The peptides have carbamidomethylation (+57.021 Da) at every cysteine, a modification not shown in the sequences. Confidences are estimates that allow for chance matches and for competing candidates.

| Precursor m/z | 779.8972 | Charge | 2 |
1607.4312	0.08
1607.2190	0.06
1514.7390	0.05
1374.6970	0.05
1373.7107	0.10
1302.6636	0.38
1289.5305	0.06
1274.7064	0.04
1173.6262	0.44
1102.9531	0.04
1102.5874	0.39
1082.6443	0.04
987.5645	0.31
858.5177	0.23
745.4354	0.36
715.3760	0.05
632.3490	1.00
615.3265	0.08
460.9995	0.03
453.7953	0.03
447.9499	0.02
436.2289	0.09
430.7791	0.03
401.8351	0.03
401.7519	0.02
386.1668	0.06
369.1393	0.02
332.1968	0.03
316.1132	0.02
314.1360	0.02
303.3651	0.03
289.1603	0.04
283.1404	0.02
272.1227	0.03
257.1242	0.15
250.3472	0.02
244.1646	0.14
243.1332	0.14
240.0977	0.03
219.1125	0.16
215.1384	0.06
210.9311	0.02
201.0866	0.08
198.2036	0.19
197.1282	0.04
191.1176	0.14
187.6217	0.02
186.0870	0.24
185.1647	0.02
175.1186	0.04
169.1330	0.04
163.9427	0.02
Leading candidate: NAAEADELLPVFNR
Assignment confidence: confident
Mods: none | Share of listed intensity explained: 75% | Cleavages seen: 11 of 13 | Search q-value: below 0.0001 | Species: Schistosoma mansoni | Observed mass: 1557.780 Da
Peak annotations: y5 632.3490, y10 1173.6262, y9 1102.5874, y11 1302.6636, y6 745.4354, y8 987.5645, b2 186.0870, y7 858.5177, b3 257.1242, internal EL 243.1332, y12 1373.7107, y3 436.2289, internal AE 201.0866, y5-NH3 615.3265, internal EL-CO 215.1384, b4 386.1668, internal PV 197.1282, y1 175.1186, y2 289.1603, internal PV-CO 169.1330, internal AAE 272.1227, b3-NH3 240.0977, b4-NH3 369.1393, internal EAD 316.1132

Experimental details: The biological material was derived from Schistosoma mansoni. Reanalysis of shotgun proteomics data from dissected esophageal fragments of adult Schistosoma mansoni worms, aimed at characterising esophageal gland proteins (such as MEG proteins) as potential vaccine antigens. The original design compared esophageal fragments with the posterior male body as a reference proteome. The sample: material: esophageal fragment of adult worm; time: adult, 45 days after mouse infection. The protein sample was treated with trypsin for digestion. Tandem mass spectra were obtained on Q Exactive HF.